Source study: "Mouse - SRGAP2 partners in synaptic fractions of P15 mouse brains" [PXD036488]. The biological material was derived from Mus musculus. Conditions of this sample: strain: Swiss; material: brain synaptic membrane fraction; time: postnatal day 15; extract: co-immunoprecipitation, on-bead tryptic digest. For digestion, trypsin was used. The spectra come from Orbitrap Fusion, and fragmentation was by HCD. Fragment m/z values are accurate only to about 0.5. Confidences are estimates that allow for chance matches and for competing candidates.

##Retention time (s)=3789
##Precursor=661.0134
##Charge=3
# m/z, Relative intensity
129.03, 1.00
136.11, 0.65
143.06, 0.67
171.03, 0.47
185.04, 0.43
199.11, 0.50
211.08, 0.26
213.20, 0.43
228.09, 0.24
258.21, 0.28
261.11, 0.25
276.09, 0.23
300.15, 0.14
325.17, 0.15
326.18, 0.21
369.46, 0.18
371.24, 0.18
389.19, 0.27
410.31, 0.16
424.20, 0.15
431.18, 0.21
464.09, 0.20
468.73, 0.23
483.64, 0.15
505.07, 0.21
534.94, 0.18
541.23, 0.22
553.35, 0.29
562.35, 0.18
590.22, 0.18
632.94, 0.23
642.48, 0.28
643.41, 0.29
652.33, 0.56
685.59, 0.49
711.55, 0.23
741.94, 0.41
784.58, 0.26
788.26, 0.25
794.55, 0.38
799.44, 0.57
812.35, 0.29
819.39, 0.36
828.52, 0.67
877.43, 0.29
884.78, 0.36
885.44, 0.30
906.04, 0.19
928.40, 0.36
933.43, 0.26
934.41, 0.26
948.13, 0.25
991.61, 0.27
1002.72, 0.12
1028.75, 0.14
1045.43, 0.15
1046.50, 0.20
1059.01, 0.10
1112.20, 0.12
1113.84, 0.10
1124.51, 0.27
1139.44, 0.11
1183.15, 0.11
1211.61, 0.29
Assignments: 129.03 y1-H2O, 143.06 a2, 136.11 immonium Y, 799.44 y6, 652.33 y5, 171.03 b2, 928.40 y7, 553.35 y4, 1211.61 y10, 642.48 b6, 1124.51 y9, 261.11 y2, 468.73 b9-H2O²⁺, 541.23 b5, 906.04 y15²⁺, 424.20 y3, 300.15 b3
Suggested sequence: GLEQLTKSPVEFVEYNK
ID confidence: 0.99
Modified residues: none
Calculated monoisotopic mass: 1980.0204 Da
Mass error: -1.0 ppm
Explained intensity: 36%
Cleavages seen: 12 of 16
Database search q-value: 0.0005
Precursor neutral mass: 1980.018 Da